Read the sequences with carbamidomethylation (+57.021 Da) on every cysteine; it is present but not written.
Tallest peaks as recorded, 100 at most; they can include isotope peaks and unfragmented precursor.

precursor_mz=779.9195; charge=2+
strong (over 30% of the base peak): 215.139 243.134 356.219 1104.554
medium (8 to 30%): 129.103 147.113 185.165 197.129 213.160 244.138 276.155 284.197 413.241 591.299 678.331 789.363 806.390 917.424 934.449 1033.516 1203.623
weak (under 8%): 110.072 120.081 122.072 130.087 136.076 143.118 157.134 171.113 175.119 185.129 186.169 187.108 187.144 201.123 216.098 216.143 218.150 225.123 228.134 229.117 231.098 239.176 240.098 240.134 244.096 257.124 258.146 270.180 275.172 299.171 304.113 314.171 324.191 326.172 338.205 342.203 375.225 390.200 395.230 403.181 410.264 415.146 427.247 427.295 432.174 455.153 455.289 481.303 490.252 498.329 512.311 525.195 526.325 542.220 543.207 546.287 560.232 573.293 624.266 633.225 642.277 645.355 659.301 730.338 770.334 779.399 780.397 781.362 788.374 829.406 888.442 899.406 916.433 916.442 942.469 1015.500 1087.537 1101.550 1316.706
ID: LELVAVQQSTDVEK [99%]
Chemical formula: C67H115N17O25
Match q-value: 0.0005
Observed mass: 1557.824 Da
Explained peaks: y1-18 at 129.10 | y1-17 at 130.09 | int VA-28 at 143.12 | y1 at 147.11 | int VA at 171.11 | int LV-28 at 185.17 | int LV-28 M+1 at 186.17 | int VE-28 at 201.12 | int LV at 213.16 | a2 at 215.14 | int QS at 216.10 | a2 M+1 at 216.14 | b2-18 at 225.12 | int VQ at 228.13 | int VE at 229.12 | b2 at 243.13 | b2 M+1 at 244.14 | int QQ at 257.12 | y2-18 at 258.15 | int VAV at 270.18 | y2 at 276.16 | int LVA at 284.20 | int AVQ at 299.17 | int STD at 304.11 | int ELV-18 at 324.19 | b3-18 at 338.21 | int ELV at 342.20 | b3 at 356.22 | y3 at 375.23 | int STDV at 403.18 | int ELVA at 413.24 | a4 at 427.30 | int QSTD at 432.17 | b4 at 455.29 | y4 at 490.25 | a5 at 498.33 | b5 at 526.33 | y5-18 at 573.29 | y5 at 591.30 | y6 at 678.33 | y7-18 at 788.37 | y7-17 at 789.36 | y7 at 806.39 | y8-18 at 916.43 | y8-17 at 917.42 | y8 at 934.45 | y9-18 at 1015.50 | y9 at 1033.52 | y10-17 at 1087.54 | y10 at 1104.55 | y11 at 1203.62 | y12 at 1316.71

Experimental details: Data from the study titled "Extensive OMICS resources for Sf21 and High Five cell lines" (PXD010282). Organisms in this study: Spodoptera frugiperda and Trichoplusia ni. The sample: strain: Sf21; material: cells; extract: tryptic peptides, high pH reversed-phase prefractionated; method: MaxQuant Andromeda peak list, HCD FTMS. Digestion enzyme: trypsin. Charge deconvolution was applied to those fragments whose charge was readable.